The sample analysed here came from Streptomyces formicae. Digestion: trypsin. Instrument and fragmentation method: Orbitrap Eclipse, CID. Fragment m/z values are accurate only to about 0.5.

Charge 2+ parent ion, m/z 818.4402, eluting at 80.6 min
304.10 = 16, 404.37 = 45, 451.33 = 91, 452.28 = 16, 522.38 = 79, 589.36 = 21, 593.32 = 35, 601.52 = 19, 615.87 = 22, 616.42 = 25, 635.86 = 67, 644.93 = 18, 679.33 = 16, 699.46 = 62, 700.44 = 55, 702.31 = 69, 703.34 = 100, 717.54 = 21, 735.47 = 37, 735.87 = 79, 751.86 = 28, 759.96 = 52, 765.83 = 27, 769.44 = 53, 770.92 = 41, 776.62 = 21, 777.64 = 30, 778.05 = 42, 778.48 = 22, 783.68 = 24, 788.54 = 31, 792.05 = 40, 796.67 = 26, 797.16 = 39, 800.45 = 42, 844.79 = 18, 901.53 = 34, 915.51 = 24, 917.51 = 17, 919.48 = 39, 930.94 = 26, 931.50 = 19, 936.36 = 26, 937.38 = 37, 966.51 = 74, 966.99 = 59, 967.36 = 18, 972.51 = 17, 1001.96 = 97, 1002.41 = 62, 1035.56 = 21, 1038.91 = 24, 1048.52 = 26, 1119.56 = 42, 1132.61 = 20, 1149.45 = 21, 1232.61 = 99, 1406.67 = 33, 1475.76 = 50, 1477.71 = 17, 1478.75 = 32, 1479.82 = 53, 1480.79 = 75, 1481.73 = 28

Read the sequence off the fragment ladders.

The precursor sits at m/z 818.4402 with charge 2+, so the neutral mass is 1634.866 Da.

From the C-terminus, the y series, with water plus one proton (19.018) as its origin:
y2 304.10: +285.08 = a gap that fits E + R, or V + W (order open)
y4 593.32: +289.22 = a gap that fits C(+57.02) + E (order open)
y6 735.47: +142.15 = perhaps A + A
y8 919.48: +184.01 = a gap that fits A + L/I, or P + S (order open)
y9 1048.52: +129.04 = E
y10 1119.56: +71.04 = A
y11 1232.61: +113.05 = L/I
MH+ exceeds the last y ion by 403.26, corresponding to V with the terminal +304.21

Here is the b series, read from the N-terminus and starting from a proton (1.007):
b1 404.37: +403.36 = V with the terminal +304.21
b? 717.54: +313.17 = an unresolved gap
b? 788.54: +71.00 = A
b? 901.53: +112.99 = L/I
b? 972.51: +70.98 = A

Across the two ladders, b 972.51 to the complement of y 593.32: 71.05 = A

Reading, N- to C-terminus: [+304.2071]-VLAEALAA[gap 289.22][gap 285.08] (unresolved stretches are given as masses). L = Leu or Ile.

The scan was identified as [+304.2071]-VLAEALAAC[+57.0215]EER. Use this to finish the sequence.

C[+57.0215]E accounts for the 289.22 gap (calc. 289.073).
ER accounts for the 285.08 gap (calc. 285.144).
Total: 1634.862 Da calculated, 1634.866 Da from the precursor.

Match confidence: 0.99
Annotation: 1232.61 = y11+, 699.46 = b4-H2O+, 404.37 = b1+, 1119.56 = y10+, 919.48 = y8+, 735.47 = y6+, 593.32 = y4+, 901.53 = b6+, 788.54 = b5+, 1048.52 = y9+, 717.54 = b4+, 972.51 = b7+, 304.10 = y2+